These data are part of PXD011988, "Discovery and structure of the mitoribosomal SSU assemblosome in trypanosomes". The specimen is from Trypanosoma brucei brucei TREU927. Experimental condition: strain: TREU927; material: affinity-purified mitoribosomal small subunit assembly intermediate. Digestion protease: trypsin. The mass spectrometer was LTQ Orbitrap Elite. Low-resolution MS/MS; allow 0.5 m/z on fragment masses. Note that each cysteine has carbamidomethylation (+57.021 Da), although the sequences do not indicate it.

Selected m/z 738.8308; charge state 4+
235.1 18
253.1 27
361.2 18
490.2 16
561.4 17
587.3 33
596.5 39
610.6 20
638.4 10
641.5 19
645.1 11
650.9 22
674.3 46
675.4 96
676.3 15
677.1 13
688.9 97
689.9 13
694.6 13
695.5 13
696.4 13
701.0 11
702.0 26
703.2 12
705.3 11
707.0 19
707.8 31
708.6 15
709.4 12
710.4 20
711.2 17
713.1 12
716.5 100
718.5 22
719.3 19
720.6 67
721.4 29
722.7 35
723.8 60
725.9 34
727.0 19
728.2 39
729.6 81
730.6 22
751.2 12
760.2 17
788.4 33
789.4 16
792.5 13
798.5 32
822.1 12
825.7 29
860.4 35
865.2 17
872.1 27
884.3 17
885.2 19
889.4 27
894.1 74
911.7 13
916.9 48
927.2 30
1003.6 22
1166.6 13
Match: GFGLGPHGHSPTHDTIHYNTLNAEGER with a calcium ion in place of two protons (+37.947 Da); the site is not settled, 0.90
Species: Trypanosoma brucei
Fragment assignments: y3 (361.2); y4 (490.2); y5 (561.4); b17+++ (596.5); a7 (638.4); y6 (675.4); y6 M+1 (676.3); b19+++ (688.9); b8-H2O (705.3); b14++ (718.5); b20+++ (722.7); y7 (788.4); y7 M+1 (789.4); b23+++ (822.1); b16++ (825.7); b9 (860.4); y8 (889.4); b17++ (894.1); y25+++ (916.9); y9 or y17++ (1003.6); y10 (1166.6)